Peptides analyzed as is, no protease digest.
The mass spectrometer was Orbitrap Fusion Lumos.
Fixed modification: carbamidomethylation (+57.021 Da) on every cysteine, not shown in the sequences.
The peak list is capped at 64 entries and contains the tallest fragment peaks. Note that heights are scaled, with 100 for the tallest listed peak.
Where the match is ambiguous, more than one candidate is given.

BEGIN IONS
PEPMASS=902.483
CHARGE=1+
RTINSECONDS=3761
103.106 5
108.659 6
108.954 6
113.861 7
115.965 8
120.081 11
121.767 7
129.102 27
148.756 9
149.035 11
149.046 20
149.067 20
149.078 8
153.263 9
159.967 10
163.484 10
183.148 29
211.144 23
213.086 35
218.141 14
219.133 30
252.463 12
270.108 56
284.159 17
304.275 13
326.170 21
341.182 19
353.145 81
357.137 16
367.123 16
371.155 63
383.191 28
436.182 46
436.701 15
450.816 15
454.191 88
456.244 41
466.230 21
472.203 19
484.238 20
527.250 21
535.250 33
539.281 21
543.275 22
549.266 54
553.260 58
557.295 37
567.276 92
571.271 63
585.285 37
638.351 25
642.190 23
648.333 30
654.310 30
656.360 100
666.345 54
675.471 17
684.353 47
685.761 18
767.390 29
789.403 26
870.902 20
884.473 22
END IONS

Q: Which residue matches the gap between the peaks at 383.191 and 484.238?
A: The step is 101.047; threonine (T) has residue mass 101.048 and matches it.

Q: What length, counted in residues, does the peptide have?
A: Its length is 9 residues.

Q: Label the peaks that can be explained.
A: 219.133 is y2; 789.403 is y8; 211.144 is b2; 326.170 is b3; 383.191 is b4; 484.238 is b5; 585.285 is b6; 684.353 is b7; 466.230 is b5-H2O; 567.276 is b6-H2O; 666.345 is b7-H2O; 767.390 is b8-H2O; 183.148 is a2; 456.244 is a5; 557.295 is a6; 656.360 is a7; 884.473 is p-H2O; 270.108 is int. PDG; 371.155 is int. PDGT; 472.203 is int. PDGTT; 571.271 is int. PDGTTV

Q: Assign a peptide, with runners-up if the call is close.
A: {"LPDGTTVTV": "98%"}

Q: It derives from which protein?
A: Sorting nexin-27 (SNX27, Q96L92), residues 281 to 289.

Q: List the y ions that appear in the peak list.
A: y2 and y8.